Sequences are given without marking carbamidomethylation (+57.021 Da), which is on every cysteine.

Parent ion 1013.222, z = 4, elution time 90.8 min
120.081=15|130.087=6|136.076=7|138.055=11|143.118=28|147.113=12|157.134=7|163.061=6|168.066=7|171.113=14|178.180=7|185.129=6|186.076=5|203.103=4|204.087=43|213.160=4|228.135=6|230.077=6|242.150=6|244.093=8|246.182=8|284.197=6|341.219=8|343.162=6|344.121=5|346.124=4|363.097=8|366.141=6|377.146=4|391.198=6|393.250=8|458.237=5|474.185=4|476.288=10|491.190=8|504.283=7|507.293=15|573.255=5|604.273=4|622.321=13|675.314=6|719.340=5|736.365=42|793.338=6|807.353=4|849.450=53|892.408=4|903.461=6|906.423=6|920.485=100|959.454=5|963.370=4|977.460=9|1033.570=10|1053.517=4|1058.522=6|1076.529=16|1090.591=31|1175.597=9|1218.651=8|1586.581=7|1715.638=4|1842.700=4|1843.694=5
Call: GILGYTEDQVVSCDFNSNSHSSTFDAGAGIALNDNFVK
Confidence: 90%
Alternatives: none
Formula: C174H261N47O63S; Matched intensity: 76%; Bond coverage: 18 of 37; Order not shown by the fragments: G1-I2, T6-Q9, S12-A26, G27-A28
Assignments:
y1 147.113
y2 246.182
y3 393.250
y4 507.293
y5 622.321
y6 736.365
y7 849.450
y8 920.485
y9 1033.570
y10 1090.591
y12 1218.651
b2 171.113
b3 284.197
b4 341.219
b5 504.283
b9 977.460
b10 1076.529
b11 1175.597
y1-NH3 130.087
y6-NH3 719.340
y8-NH3 903.461
b9-H2O 959.454
b10-H2O 1058.522
a2 143.118
a5 476.288
IA-CO internal 157.134
IA internal 185.129
QV internal 228.135
ND internal 230.077
AGI internal 242.150
DQ internal 244.093
DQV internal 343.162
NDN internal 344.121
TED internal 346.124
SCD internal 363.097
DFN internal 377.146
TEDQ internal 474.185
NDNF internal 491.190
immonium F 120.081
immonium Y 136.076

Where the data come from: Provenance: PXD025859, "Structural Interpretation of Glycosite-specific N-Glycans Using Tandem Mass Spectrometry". enzyme=trypsin. Spectra were recorded on Orbitrap Fusion Lumos using HCD fragmentation.